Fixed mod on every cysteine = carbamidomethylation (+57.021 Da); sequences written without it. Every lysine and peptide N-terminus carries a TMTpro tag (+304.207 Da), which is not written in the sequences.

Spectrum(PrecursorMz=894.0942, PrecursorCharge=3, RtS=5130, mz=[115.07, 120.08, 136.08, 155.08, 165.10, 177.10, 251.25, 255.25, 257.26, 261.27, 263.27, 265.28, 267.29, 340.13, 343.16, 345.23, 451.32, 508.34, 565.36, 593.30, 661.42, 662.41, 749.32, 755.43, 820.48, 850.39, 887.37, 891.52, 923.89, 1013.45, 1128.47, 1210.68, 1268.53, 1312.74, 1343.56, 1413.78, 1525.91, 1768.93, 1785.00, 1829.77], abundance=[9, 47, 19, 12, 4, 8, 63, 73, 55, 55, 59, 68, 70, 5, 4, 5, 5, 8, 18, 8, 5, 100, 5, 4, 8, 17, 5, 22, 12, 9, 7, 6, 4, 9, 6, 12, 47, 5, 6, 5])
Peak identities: 451.32 y1+ +K | 508.34 y2+ +G | 565.36 y3+ +G | 662.41 y4+ +P | 891.52 y7+ +GAT | 593.30 b3+ +ACG | 850.39 b5+ +PC | 1013.45 b6+ +Y | 1128.47 b7+ +D | 1343.56 b10+ +SAG | 1268.53 b9-H2O+ | 1829.77 b16-NH3+ | 120.08 immonium F | 136.08 immonium Y
Candidate sequences:
1) ACGPCYDSAGGGGFQGATPGGK 0.90
Formula: C101[13C]14H176N28[15N]4O37S2
Precursor error: -2.2 ppm

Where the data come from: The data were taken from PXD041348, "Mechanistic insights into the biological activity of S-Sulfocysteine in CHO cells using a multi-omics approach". Organism(s): Cricetulus griseus. Proteins were proteolysed with trypsin. Mass spectrometer used: timsTOF Pro.